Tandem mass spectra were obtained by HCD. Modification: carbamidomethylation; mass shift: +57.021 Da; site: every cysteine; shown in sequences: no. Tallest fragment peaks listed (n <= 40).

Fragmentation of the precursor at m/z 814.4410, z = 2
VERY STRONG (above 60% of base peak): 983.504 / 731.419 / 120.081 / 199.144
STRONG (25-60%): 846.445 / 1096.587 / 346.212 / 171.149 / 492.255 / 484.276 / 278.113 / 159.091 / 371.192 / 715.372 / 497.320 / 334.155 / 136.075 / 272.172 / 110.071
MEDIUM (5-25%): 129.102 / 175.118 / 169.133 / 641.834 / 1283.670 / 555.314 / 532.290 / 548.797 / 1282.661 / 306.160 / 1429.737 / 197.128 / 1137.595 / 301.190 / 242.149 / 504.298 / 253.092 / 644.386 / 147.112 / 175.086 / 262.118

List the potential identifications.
{"VVFWLHDSFPKPR": "99%"}

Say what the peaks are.
  175.118 y1
  272.172 y2
  497.320 y4
  644.386 y5
  731.419 y6
  846.445 y7
  983.504 y8
  492.255 y8^2
  1096.587 y9
  548.797 y9^2
  1282.661 y10
  641.834 y10^2
  1429.737 y11
  715.372 y11^2
  199.144 b2
  346.212 b3
  532.290 b4
  171.149 a2
  504.298 a4
  253.092 int(HD)
  306.160 int(FW-CO)
  334.155 int(FW)
  110.071 immonium H
  120.081 immonium F
  159.091 immonium W
  1283.670 y10+i

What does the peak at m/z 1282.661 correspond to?
m/z 1282.661 is labelled y10, which refers to the last 10 residues (WLHDSFPKPR), charge 1+.

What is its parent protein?
Protein ENL (MLLT1, Q03111), residues 51 to 63.

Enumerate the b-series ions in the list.
b2, b3 and b4.

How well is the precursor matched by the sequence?
Referenced to the computed m/z of 814.4408, the error is +0.2 ppm.